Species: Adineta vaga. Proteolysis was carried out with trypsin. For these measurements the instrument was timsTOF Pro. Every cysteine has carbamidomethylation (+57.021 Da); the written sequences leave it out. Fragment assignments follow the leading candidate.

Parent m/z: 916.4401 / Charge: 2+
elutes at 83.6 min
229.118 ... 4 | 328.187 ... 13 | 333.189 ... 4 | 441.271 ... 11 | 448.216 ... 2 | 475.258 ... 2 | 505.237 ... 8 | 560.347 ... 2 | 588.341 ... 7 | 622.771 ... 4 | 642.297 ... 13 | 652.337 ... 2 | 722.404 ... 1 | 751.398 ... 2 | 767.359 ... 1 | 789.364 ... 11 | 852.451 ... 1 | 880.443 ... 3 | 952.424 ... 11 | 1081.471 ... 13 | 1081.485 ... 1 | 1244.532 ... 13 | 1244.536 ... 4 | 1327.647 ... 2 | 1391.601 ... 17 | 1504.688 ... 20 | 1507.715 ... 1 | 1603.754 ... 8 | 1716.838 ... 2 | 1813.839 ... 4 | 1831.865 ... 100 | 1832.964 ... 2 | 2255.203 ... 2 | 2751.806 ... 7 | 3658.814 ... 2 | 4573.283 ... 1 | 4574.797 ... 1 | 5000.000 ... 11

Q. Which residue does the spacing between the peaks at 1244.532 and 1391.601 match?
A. For a gap of 147.069, the match is phenylalanine (F), with residue mass 147.068.

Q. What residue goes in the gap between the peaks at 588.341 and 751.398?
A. The step is 163.057; tyrosine (Y) has residue mass 163.063 and matches it.

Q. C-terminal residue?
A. Arginine (R).

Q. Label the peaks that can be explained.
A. 229.118 b2 | 328.187 b3 | 333.189 y3 | 441.271 b4 | 448.216 y4 | 505.237 y5 | 560.347 a5 | 588.341 b5 | 622.771 y10²⁺ | 642.297 y6 | 751.398 b6 | 789.364 y7 | 852.451 a7 | 880.443 b7 | 952.424 y8 | 1081.471 y9 | 1244.532 y10 | 1327.647 b10 | 1391.601 y11 | 1504.688 y12 | 1603.754 y13 | 1716.838 y14 | 1831.865 precursor

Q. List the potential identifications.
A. DLVLFYEYFHGDTGR
How sure: high, 99%
Alternatives: none found

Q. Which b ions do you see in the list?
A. b2, b3, b4, b5, b6, b7 and b10.